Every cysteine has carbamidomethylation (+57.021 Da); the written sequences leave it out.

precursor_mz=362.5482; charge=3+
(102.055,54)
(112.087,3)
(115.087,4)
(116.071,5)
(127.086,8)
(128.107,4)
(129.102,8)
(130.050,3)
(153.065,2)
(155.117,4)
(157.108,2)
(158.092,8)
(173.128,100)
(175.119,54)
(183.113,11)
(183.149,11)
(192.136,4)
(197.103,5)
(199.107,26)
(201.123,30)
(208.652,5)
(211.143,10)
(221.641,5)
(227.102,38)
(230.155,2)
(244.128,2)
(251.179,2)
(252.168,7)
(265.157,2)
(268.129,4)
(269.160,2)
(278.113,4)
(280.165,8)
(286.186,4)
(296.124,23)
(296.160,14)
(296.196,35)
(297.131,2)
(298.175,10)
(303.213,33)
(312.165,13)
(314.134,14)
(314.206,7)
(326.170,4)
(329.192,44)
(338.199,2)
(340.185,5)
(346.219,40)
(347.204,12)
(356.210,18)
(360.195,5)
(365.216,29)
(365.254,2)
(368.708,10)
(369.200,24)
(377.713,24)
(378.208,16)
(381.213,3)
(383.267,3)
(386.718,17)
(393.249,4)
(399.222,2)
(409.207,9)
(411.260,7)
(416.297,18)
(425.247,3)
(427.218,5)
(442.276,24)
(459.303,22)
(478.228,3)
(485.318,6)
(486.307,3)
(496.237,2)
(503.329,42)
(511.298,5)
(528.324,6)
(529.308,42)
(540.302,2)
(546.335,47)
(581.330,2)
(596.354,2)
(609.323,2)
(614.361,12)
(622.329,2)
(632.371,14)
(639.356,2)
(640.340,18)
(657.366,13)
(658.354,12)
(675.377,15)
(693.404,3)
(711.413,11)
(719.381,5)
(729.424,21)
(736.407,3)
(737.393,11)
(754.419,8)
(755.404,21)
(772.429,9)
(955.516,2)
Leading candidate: ISLPESLK[+43.0058]R, fairly high, 90%
PTMs: carbamylation on K8
Chemical formula: C47H84N14O15
Calculated monoisotopic mass: 1084.6241 Da
Bonds covered: 7 of 8
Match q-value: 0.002
Protein: Complement C3 (C3, P01024)
Taxon: Homo sapiens
Measured neutral mass: 1084.623 Da
Order not shown by the fragments: I1-S2
Ions assigned:
ion	m/z
y1	175.119
y2	346.219
y3	459.303
y3(2+)	230.155
y4	546.335
y5	675.377
y6	772.429
y6(2+)	386.718
b2	201.123
b3	314.206
b4	411.260
b5	540.302
y1-H2O	157.108
y1-NH3	158.092
y2-NH3	329.192
y3-NH3	442.276
y3-NH3(2+)	221.641
y4-H2O	528.324
y4-NH3	529.308
y4-NH3(2+)	265.157
y5-H2O	657.366
y5-NH3	658.354
y6-H2O	754.419
y6-NH3	755.404
y6-H2O(2+)	377.713
y6-NH3(2+)	378.208
y8-NH3	955.516
b2-H2O	183.113
b3-H2O	296.196
b4-H2O	393.249
b6-H2O	609.323
a2	173.128
a4	383.267
int LP-CO	183.149
int PE-CO	199.107
int LP	211.143
int PE	227.102
int SLP-H2O	280.165
int PES-H2O	296.124
int SLP	298.175
int PES	314.134
int LPE	340.185
int SLPE	427.218
immonium E	102.055
immonium R-NH3	112.087

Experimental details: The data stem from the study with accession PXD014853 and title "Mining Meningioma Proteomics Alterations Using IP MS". Sample organism: Homo sapiens. Experimental condition: material: brain tumor tissue lysate; treatment: immunoprecipitation with anti-ANXA2 antibody; extract: ANXA2 immunoprecipitate, SDS-PAGE separated. Protease: trypsin. Fragmentation was carried out by HCD, with Q Exactive as the instrument.